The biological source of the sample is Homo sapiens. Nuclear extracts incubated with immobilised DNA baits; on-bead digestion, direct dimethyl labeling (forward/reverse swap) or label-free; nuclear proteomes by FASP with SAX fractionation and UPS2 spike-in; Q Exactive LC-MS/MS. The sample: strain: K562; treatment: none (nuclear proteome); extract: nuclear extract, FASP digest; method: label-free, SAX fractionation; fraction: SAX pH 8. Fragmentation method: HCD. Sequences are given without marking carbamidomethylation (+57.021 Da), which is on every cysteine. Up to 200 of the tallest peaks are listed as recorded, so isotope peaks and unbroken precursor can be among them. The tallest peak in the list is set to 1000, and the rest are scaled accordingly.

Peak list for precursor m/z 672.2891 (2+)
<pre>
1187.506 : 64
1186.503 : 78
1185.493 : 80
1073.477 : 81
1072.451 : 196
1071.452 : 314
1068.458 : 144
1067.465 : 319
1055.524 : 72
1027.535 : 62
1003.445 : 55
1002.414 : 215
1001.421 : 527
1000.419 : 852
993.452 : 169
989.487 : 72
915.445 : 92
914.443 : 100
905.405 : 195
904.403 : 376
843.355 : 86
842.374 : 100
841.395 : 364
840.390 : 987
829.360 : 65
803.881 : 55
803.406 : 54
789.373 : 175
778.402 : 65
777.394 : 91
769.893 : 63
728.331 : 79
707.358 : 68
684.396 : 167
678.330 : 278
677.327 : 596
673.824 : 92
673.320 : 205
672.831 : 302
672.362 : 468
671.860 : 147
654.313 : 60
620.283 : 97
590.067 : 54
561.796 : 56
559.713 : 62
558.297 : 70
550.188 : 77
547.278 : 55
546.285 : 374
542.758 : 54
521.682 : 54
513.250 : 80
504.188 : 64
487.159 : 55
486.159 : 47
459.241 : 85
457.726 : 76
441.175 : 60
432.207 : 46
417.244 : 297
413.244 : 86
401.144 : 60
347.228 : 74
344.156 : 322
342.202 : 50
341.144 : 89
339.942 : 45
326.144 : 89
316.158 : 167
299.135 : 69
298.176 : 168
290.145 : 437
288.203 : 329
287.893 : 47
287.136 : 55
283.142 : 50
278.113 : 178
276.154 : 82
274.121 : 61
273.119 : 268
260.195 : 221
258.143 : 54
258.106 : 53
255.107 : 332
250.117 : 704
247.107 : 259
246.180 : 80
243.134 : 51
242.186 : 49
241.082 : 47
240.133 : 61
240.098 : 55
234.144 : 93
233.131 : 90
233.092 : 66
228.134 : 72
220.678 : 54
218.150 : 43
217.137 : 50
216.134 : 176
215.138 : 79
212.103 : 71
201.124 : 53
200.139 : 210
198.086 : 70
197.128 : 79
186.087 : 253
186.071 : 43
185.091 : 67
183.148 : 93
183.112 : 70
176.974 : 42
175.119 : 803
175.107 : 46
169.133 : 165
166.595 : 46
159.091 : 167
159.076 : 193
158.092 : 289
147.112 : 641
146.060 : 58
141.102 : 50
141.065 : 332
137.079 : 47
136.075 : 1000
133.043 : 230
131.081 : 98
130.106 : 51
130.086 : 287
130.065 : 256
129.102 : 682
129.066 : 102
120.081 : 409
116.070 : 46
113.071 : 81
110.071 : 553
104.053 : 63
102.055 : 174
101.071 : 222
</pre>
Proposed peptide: GTNACYMEELR (very high)
PTMs: only the fixed ones
Formula: C54H86N16O20S2
Precursor error: -0.7 ppm
Matched intensity: 42%
Bond coverage: 9 of 10
Residues the ladder does not order: G1-T2
Peak identities: imm(E) (102.055), imm(M) (104.053), a2 (131.081), imm(C(cam)) (133.043), imm(Y) (136.075), imm(Y) isotope (137.079), b2-H2O (141.065), y1-NH3 (158.092), b2 (159.076), y1 (175.119), b3-H2O (255.107), b3 (273.119), b3 isotope (274.121), int(TNA) (287.136), y2 (288.203), a4 (316.158), b4-H2O (326.144), b4 (344.156), y3 (417.244), b5-NH3 (487.159), b5 (504.188), y4 (546.285), y5 (677.327), y5 isotope (678.330), y6 (840.390), y6 isotope (841.395), y7 (1000.419), y7 isotope (1001.421), y8 (1071.452), y8 isotope (1072.451), y9 (1185.493), y9 isotope (1186.503), y9 2nd isotope (1187.506)